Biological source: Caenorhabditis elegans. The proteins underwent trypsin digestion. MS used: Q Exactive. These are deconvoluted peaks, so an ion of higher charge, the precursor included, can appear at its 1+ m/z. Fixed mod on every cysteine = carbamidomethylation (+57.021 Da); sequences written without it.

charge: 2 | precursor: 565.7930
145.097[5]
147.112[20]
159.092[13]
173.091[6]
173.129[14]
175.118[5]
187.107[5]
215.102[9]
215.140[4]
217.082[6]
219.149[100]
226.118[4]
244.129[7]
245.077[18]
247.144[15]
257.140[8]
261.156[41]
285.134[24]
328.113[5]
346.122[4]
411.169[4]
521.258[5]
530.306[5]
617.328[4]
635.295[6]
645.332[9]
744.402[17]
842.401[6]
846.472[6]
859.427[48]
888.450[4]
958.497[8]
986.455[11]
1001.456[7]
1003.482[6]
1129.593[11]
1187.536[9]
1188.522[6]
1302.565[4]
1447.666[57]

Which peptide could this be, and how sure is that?
ATVDVDNLQR
Probability correct: 99%

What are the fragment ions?
y1+ +R 175.118, y4+ +NLQ 530.306, y5+ +D 645.332, y6+ +V 744.402, y7+ +D 859.427, y8+ +V 958.497, b2+ +AT 173.091, y7-NH3+ 842.401, a2+ 145.097